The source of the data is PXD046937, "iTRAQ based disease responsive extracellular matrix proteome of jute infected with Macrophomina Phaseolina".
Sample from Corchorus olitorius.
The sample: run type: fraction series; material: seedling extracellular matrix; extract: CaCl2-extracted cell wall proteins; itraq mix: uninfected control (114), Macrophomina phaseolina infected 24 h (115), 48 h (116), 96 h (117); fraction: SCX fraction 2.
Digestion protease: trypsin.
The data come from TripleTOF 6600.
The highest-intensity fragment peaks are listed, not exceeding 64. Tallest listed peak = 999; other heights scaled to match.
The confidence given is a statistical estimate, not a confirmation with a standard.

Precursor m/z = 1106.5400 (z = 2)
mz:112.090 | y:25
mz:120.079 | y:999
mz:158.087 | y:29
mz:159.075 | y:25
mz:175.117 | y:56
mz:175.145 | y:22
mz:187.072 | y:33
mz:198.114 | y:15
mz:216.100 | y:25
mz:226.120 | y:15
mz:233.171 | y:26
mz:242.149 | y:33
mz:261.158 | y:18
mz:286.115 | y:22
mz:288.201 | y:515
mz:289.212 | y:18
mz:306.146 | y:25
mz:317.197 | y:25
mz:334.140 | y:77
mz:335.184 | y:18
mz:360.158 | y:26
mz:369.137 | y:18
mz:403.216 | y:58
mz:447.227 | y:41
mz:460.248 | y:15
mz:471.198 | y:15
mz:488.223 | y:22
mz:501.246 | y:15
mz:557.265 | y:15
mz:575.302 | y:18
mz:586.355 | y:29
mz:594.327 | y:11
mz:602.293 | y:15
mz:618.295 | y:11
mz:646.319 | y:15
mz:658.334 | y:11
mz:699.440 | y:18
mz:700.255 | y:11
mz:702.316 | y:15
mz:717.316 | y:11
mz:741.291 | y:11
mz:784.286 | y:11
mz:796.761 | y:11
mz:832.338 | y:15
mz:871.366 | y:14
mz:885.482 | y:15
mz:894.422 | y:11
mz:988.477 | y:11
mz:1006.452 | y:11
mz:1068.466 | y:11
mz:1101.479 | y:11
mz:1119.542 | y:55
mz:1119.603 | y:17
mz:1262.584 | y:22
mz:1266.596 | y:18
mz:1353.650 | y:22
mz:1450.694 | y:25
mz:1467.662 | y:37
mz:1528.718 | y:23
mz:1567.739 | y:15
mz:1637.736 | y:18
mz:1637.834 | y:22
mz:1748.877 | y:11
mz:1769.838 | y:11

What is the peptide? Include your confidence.
DAFLQAVNSFPQFGTADDIR
Estimated probability: 99%
Other possibilities: -

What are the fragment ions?
immonium F at 120.079, y2+ at 288.201, b3+ at 334.140, y1+ at 175.117, y10+ at 1119.542, b4+ at 447.227, y13+ at 1467.662, b2+ at 187.072, internal-LQ at 242.149, a2+ at 159.075, a3+ at 306.146, y12+ at 1353.650, internal-FL at 261.158, y11+ at 1266.596, internal-PQ at 226.120, internal-PQFGTA at 602.293, b5-H2O+ at 557.265, b6+ at 646.319, y8+ at 894.422

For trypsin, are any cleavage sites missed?
Zero.

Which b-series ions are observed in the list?
b2, b3, b4 and b6.